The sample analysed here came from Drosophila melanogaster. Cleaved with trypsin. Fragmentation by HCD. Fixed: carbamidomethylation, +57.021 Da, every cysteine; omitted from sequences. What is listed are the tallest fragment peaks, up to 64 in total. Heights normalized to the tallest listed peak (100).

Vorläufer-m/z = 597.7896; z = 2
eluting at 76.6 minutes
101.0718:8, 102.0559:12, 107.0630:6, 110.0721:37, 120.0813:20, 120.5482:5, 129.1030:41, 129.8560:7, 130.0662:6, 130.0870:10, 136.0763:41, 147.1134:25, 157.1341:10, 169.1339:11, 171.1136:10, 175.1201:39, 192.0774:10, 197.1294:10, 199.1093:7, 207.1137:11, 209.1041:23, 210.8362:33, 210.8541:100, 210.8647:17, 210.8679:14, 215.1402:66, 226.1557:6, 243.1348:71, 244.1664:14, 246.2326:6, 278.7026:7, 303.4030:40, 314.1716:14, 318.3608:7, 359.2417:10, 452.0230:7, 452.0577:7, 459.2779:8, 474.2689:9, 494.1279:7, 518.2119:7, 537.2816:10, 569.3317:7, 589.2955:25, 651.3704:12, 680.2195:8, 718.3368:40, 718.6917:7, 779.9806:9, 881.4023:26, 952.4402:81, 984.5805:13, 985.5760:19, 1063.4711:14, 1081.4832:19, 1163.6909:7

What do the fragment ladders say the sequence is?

Converting the precursor at m/z 597.7896 (2+) to neutral mass gives 1193.565 Da.

Reading the y ions from the C-terminus, with water plus a proton (19.018) as the start:
y1 175.1201: +156.1023 = R
y3 359.2417: +184.1216 = a gap that may be A + L/I (this step gives no order)
y4 474.2689: +115.0272 = D
y5 589.2955: +115.0266 = D
y6 718.3368: +129.0413 = E
y7 881.4023: +163.0655 = Y
y8 952.4402: +71.0379 = A
y9 1081.4832: +129.0430 = E
End of the y ladder to MH+: 113.09 = L/I

Stepping through the b ions from the N-terminus, beginning from a proton (1.007):
b2 243.1348: +242.1275 = a gap that may be E + L/I, or K + N (this step gives no order)
b3 314.1716: +71.0368 = A

These steps get as far as LEAYEDD[gap 184.1216]R, leaving the gaps open. L stands for leucine or isoleucine, which have the same mass.

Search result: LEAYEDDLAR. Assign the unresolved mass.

184.1216 = LA (calculated 184.121)
Total: 1193.556 Da calculated, 1193.565 Da from the precursor.

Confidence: high, 99%
Assignments:
y1 175.1201
y3 359.2417
y4 474.2689
y5 589.2955
y6 718.3368
y7 881.4023
y8 952.4402
y9 1081.4832
b2 243.1348
b3 314.1716
y9-H2O 1063.4711
a2 215.1402
immonium E 102.0559
immonium Y 136.0763